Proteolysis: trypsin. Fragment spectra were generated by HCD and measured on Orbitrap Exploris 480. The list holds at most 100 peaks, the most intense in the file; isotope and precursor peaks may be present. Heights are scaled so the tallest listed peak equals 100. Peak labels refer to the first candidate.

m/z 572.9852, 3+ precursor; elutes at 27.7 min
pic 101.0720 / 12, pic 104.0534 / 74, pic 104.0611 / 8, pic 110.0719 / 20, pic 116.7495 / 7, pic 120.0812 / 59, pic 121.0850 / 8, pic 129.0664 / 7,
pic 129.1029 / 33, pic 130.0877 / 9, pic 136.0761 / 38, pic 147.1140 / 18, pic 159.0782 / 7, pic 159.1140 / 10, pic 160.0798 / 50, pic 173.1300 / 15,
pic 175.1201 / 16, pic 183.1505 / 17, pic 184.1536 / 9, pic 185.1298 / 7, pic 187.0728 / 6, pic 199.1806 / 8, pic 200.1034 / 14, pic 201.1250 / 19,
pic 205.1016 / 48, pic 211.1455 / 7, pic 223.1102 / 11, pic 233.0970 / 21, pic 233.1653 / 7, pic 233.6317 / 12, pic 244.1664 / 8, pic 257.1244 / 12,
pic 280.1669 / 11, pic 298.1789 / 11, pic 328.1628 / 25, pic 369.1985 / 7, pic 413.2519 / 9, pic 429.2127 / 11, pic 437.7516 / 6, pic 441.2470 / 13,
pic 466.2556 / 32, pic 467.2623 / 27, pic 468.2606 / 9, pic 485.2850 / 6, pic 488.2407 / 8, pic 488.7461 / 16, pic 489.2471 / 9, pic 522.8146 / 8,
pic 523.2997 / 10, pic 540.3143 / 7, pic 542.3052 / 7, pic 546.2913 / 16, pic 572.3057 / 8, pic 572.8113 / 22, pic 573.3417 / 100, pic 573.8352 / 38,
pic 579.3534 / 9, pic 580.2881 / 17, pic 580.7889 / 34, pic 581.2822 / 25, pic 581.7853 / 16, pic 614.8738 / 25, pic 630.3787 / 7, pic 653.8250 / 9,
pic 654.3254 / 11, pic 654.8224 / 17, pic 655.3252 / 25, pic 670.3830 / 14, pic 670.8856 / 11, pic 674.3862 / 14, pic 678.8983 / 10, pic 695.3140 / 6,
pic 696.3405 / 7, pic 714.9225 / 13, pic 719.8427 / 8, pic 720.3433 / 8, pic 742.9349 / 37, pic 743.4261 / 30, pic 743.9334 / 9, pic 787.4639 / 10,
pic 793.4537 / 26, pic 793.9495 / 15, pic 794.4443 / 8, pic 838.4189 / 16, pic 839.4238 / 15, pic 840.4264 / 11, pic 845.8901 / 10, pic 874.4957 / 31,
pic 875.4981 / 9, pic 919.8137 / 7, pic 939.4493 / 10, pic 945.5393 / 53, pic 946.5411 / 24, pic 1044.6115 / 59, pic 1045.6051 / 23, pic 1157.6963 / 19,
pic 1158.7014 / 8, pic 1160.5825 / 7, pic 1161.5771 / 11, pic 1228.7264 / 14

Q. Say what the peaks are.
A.
| m/z | ion |
|---|---|
| 147.1140 | y1 |
| 546.2913 | y5 |
| 674.3862 | y6 |
| 787.4639 | y7 |
| 874.4957 | y8 |
| 437.7516 | y8^2 |
| 945.5393 | y9 |
| 1044.6115 | y10 |
| 522.8146 | y10^2 |
| 1157.6963 | y11 |
| 579.3534 | y11^2 |
| 1228.7264 | y12 |
| 614.8738 | y12^2 |
| 678.8983 | y13^2 |
| 742.9349 | y15^2 |
| 793.4537 | y16^2 |
| 233.0970 | b2 |
| 129.1029 | y1-18 |
| 130.0877 | y1-17 |
| 670.3830 | y13-17^2 |
| 655.3252 | b7-18 |
| 205.1016 | a2 |
| 257.1244 | internal GAQ |
| 328.1628 | internal GAQA |
| 429.2127 | internal KNEG |
| 101.0720 | immonium Q |
| 104.0534 | immonium M |
| 670.8856 | y13-17^2+i |
| 793.9495 | y16^2+i |
| 794.4443 | y16^2+2i |
| 875.4981 | y8+i |
| 946.5411 | y9+i |
| 1158.7014 | y11+i |

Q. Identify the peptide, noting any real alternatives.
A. MTGAQAIVASLKNEGVK
Conf.: confident
Probably co-isolated: LSPLSVSYMFPSHGSVEPGHR (4+, m/z 571.79): y1 175.1201, b2 201.1250, b3 298.1789, y3 369.1985, y4 466.2556, y8 838.4189